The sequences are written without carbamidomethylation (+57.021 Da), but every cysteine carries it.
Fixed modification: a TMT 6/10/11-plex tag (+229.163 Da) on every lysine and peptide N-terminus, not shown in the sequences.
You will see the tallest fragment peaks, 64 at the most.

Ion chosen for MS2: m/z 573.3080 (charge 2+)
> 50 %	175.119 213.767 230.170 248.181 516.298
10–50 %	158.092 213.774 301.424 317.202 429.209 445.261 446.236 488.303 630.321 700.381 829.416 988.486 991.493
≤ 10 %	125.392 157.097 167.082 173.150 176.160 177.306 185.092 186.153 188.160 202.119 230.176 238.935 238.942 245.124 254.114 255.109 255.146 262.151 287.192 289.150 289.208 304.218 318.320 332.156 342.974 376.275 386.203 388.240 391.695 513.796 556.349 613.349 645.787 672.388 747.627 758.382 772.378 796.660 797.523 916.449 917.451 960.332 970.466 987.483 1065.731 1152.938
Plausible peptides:
  SAGAPSPSSR	99%
Matched intensity: 49%
Source protein: Drebrin-like protein (Dbnl, Q62418)
Protein's organism: Mus musculus
Measured neutral mass: 1144.601 Da
Assignments: y1-17 = 158.09, y1 = 175.12, intact tag = 230.17, y2-17 = 245.12, y2 = 262.15, a1 = 289.21, b1 = 317.20, y3-17 = 332.16, b2 = 388.24, y4-17 = 429.21, b3 = 445.26, y4 = 446.24, a4 = 488.30, b4 = 516.30, b5 = 613.35, y6 = 630.32, a6 = 672.39, b6 = 700.38, y8 = 758.38, y9 = 829.42

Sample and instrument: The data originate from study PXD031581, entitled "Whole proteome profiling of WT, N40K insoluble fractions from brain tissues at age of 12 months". Sample origin: Mus musculus. The digestion used trypsin. Precursors were fragmented using HCD; instrument: Q Exactive HF.